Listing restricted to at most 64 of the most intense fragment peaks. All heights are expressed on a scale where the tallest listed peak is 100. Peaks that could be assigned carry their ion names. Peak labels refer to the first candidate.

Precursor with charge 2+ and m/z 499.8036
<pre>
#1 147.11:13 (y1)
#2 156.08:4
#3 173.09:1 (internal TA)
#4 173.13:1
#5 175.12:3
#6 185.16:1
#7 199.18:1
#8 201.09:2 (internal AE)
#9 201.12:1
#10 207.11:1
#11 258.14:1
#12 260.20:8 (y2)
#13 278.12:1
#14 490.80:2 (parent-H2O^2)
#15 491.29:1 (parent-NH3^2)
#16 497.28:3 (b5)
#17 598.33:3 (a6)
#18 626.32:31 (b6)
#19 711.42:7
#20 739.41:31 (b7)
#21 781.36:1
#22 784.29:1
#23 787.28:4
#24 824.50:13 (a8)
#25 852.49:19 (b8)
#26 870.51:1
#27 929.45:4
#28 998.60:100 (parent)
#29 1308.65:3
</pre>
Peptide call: RPTAAELLK, probability 0.99
Mods: none | Calculated monoisotopic mass: 997.5920 Da | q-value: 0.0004 | Source protein: STE20/SPS1-related proline-alanine-rich protein kinase (STK39, Q9UEW8) | Neutral mass: 997.593 Da | Stretches of unproven order: R1-A5

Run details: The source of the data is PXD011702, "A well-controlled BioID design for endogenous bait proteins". Taxon: Homo sapiens. Conditions of this sample: strain: HCT116; material: cells; treatment: doxorubicin and biotin; dose: doxorubicin 1 µM; biotin 50 µM; time: 24 h; medium: McCoy's 5A with dialyzed FBS; extract: streptavidin enrichment of biotinylated proteins. Cleaved with trypsin. The experiment used Q Exactive as its mass spectrometer. Fragment peaks have been charge-reduced to 1+ wherever their charge could be determined.